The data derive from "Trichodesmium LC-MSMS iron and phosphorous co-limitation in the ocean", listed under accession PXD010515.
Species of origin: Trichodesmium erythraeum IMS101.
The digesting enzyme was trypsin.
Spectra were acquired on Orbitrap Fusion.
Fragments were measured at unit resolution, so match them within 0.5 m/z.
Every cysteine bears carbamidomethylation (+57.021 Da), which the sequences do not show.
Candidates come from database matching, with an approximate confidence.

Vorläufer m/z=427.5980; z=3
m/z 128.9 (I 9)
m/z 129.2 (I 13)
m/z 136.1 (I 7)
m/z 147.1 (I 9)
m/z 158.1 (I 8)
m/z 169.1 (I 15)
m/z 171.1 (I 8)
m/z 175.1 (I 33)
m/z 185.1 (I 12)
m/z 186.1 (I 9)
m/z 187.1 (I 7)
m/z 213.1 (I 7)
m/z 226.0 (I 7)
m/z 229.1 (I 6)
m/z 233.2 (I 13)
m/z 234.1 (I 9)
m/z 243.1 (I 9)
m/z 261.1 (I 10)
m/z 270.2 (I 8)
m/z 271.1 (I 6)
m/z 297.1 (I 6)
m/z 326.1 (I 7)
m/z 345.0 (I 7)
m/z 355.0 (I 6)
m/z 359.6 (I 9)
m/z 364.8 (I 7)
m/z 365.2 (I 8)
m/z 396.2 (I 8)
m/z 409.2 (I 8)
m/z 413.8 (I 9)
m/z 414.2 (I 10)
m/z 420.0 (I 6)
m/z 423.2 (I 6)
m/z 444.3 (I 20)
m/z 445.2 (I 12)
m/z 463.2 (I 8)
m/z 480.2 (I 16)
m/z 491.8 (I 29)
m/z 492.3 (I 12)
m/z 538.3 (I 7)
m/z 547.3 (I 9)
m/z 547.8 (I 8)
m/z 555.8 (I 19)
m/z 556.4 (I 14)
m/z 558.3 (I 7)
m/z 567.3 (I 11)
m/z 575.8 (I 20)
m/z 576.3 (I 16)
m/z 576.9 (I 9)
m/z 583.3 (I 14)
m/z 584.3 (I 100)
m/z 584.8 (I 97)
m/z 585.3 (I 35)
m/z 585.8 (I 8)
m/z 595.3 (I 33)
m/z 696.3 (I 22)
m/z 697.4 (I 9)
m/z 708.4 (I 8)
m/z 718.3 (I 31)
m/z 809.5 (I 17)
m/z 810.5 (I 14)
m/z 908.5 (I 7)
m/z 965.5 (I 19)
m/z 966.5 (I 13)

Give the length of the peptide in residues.
12 residues.

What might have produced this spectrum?
1. IGQGVLIRPTAR (99%)

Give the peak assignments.
- y1, 175.1
- y4, 444.3
- y7²⁺, 414.2
- y8²⁺, 463.2
- y9²⁺, 491.8
- y10²⁺, 555.8
- y11²⁺, 584.3
- b2, 171.1
- y1-NH3, 158.1
- y2-NH3, 229.1
- y5-NH3, 583.3

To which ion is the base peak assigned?
You are looking at y11²⁺ at m/z 584.3, which corresponds to the last 11 residues (GQGVLIRPTAR), charge 2+.

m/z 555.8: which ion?
The annotation at m/z 555.8 is y10²⁺, which stands for the last 10 residues (QGVLIRPTAR), charge 2+.